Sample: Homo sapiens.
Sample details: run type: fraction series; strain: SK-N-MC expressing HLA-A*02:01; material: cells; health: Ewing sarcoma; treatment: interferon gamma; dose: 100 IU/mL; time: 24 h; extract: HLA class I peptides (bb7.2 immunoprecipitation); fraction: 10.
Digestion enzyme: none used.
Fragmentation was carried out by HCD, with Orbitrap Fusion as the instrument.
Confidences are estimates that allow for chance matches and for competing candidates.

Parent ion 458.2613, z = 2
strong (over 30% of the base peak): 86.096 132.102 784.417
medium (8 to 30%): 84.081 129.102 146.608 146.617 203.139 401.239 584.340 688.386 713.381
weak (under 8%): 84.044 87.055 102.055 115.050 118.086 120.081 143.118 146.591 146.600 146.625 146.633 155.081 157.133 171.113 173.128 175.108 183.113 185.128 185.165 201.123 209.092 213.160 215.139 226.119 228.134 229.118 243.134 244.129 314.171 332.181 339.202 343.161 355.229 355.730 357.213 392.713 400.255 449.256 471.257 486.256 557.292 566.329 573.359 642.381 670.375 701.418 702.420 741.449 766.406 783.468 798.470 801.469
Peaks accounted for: 132.102 -> y1 +L, 203.139 -> y2 +A, 332.181 -> y3 +E, 573.359 -> y5 +KI, 688.386 -> y6 +D, 801.469 -> y7 +L, 401.239 -> y7++, 115.050 -> b2 +GG, 228.134 -> b3 +L, 343.161 -> b4 +D, 471.257 -> b5 +K, 584.340 -> b6 +I, 713.381 -> b7 +E, 784.417 -> b8 +A, 392.713 -> b8++, 185.128 -> y2-H2O, 314.171 -> y3-H2O, 670.375 -> y6-H2O, 566.329 -> b6-H2O, 766.406 -> b8-H2O, 87.055 -> a2, 449.256 -> precursor-H2O++, 143.118 -> int(GL-CO), 171.113 -> int(GL), 201.123 -> int(LD-CO), 215.139 -> int(IE-CO), 229.118 -> int(LD), 243.134 -> int(IE), 244.129 -> int(DK), 357.213 -> int(LDK), 486.256 -> int(DKIE), 84.044 -> imm. E-H2O, 84.081 -> imm. K-NH3, 86.096 -> imm. L/I, 102.055 -> imm. E
Top hit: GGLDKIEAL
Confidence: 0.99
Close rivals: none
Monoisotopic mass: 914.5073 Da
Precursor mass error: +0.8 ppm
Intensity explained: 75%
Cleavages seen: 7 of 8
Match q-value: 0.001
Source protein: Importin subunit alpha-1 (KPNA2, P52292)
Measured neutral mass: 914.508 Da